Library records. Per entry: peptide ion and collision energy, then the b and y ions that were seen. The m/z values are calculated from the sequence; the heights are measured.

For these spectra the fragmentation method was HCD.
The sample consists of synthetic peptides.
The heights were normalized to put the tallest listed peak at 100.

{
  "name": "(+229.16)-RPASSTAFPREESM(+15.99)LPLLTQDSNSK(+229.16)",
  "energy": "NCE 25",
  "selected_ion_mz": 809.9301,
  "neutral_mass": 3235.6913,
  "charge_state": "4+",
  "mz_values": [376.276, 463.308, 504.762, 577.351, 664.383, 706.040, 743.735, 777.417, 779.410, 858.446, 887.457, 907.468, 953.488, 954.482, 1008.516, 1058.557, 1115.099, 1165.622],
  "intensity_values": [25, 50, 50, 25, 50, 75, 75, 75, 100, 75, 50, 50, 50, 50, 50, 50, 75, 25],
  "ann": ["y1", "y2", "y7^2", "y3", "y4", "b17^3", "b18^3", "b19^3", "y5", "b21^3", "b22^3", "y6", "b15^2", "b24^3", "y7", "b17^2", "b18^2", "b19^2"]
}

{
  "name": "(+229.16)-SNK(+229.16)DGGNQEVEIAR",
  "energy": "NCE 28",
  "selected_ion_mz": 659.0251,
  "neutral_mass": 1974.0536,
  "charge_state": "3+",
  "mz_values": [175.119, 246.156, 317.202, 359.240, 394.755, 452.269, 480.779, 509.290, 566.312, 587.351, 630.341, 694.862, 716.394, 744.396, 808.918, 865.460, 900.978, 1072.538],
  "intensity_values": [33, 4, 5, 17, 7, 100, 4, 8, 13, 10, 15, 31, 6, 8, 33, 10, 11, 24],
  "ann": ["y1", "y2", "b1", "y3", "b3^2", "b4^2", "b5^2", "b6^2", "b7^2", "y5", "b8^2", "b9^2", "y6", "b10^2", "b11^2", "b12^2", "b13^2", "y10"]
}

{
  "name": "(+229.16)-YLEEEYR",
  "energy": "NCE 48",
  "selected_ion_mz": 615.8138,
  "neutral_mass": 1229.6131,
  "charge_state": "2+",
  "mz_values": [175.119, 338.182, 393.234, 467.225, 506.318, 596.267, 635.360, 725.310, 764.403, 838.394, 893.445],
  "intensity_values": [100, 67, 56, 12, 34, 9, 45, 4, 19, 4, 3],
  "ann": ["y1", "y2", "b1", "y3", "b2", "y4", "b3", "y5", "b4", "y6", "b5"]
}

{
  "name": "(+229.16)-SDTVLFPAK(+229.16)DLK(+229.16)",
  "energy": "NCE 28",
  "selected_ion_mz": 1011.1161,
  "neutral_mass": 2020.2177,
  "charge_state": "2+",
  "mz_values": [317.202, 376.276, 432.229, 489.360, 533.277, 565.371, 632.345, 638.905, 695.447, 709.426, 744.981, 745.429, 766.940, 795.505, 823.482, 853.019, 892.498, 961.645, 1032.682, 1060.588, 1129.734, 1276.803, 1389.887, 1417.846, 1488.955, 1532.872, 1590.003, 1645.957],
  "intensity_values": [10, 27, 68, 100, 22, 25, 56, 20, 12, 6, 4, 81, 45, 49, 13, 7, 93, 9, 5, 3, 94, 28, 16, 4, 4, 17, 9, 2],
  "ann": ["b1", "y1", "b2", "y2", "b3", "y6^2", "b4", "y7^2", "y8^2", "b9^2", "y9^2", "b5", "b10^2", "y10^2", "b11^2", "y11^2", "b6", "y4", "y5", "b8", "y6", "y7", "y8", "b9", "y9", "b10", "y10", "b11"]
}

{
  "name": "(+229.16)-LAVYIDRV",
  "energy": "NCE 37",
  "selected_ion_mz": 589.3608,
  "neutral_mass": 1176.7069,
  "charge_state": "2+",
  "mz_values": [118.086, 274.187, 343.254, 389.214, 414.291, 502.298, 513.360, 665.362, 676.423, 764.430, 789.507, 835.467, 904.534],
  "intensity_values": [5, 100, 47, 5, 48, 6, 72, 11, 48, 5, 13, 19, 19],
  "ann": ["y1", "y2", "b1", "y3", "b2", "y4", "b3", "y5", "b4", "y6", "b5", "y7", "b6"]
}

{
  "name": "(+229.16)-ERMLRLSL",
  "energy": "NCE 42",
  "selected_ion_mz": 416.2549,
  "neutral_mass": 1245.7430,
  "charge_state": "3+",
  "mz_values": [132.102, 219.134, 258.161, 323.681, 359.213, 366.725, 380.223, 444.776, 458.273, 488.319, 515.314, 601.403, 646.354, 732.444, 759.438],
  "intensity_values": [64, 42, 100, 25, 54, 14, 39, 8, 10, 53, 22, 19, 5, 19, 29],
  "ann": ["y1", "y2", "b2^2", "b3^2", "b1", "y6^2", "b4^2", "y7^2", "b5^2", "y4", "b2", "y5", "b3", "y6", "b4"]
}

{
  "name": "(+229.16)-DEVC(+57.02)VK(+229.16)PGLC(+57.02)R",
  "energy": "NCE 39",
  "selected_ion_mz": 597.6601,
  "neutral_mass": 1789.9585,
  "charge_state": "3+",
  "mz_values": [175.119, 335.150, 345.197, 474.240, 573.308, 595.336, 602.308, 609.836, 659.370, 672.373, 723.892, 728.915, 733.339, 808.931, 832.407],
  "intensity_values": [63, 8, 33, 28, 27, 100, 66, 19, 13, 28, 27, 9, 23, 19, 16],
  "ann": ["y1", "y2", "b1", "b2", "b3", "b6^2", "y5", "y8^2", "y9^2", "b8^2", "y10^2", "b9^2", "b4", "b10^2", "b5"]
}